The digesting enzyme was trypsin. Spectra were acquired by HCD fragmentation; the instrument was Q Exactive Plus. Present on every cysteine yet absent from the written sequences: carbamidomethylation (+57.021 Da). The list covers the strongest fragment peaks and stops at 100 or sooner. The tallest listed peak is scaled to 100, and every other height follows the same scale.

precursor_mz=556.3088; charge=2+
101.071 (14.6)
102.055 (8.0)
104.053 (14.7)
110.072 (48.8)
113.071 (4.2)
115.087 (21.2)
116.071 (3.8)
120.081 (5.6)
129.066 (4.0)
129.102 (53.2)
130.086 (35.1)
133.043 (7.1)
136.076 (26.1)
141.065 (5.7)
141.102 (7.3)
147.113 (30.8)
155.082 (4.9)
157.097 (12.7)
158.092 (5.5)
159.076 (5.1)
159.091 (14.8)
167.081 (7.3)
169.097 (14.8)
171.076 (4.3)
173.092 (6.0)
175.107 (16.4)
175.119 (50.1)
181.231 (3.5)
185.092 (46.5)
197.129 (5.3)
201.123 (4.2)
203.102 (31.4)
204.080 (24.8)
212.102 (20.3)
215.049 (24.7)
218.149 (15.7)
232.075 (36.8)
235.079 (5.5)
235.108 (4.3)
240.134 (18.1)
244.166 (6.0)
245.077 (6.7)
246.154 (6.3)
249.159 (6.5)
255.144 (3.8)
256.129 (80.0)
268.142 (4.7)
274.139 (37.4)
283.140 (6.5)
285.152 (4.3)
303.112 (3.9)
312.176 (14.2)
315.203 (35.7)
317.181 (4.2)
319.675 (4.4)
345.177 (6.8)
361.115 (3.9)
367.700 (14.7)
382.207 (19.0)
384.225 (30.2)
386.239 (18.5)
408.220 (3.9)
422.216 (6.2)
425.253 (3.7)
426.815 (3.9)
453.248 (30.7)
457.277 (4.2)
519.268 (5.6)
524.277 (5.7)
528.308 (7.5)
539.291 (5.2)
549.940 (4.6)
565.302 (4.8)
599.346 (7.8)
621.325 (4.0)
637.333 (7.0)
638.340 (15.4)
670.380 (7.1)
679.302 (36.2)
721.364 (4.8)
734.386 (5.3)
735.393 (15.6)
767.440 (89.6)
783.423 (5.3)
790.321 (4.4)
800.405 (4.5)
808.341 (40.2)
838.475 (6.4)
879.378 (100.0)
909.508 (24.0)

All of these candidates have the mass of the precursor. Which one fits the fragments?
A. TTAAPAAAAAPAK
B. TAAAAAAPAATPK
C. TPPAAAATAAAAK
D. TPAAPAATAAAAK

Choice A (TTAAPAAAAAPAK). The b and y ion matches total 15 for A, 3 for B, 2 for C and 2 for D.

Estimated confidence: 99%
Marked peaks:
ion	m/z
y1-H2O	129.102
y1-NH3	130.086
y1	147.113
a2	175.107
b2-H2O	185.092
y2-NH3	201.123
b2	203.102
y2	218.149
int(AAP)	240.134
b3-H2O	256.129
b3	274.139
y3	315.203
a4	317.181
b4	345.177
int(PAAAA)	382.207
y9^2	384.225
y4	386.239
int(PAAAAA)	453.248
y5	457.277
y6	528.308
y7	599.346
b8-H2O	637.333
y8	670.380
y9	767.440
y10	838.475
y11	909.508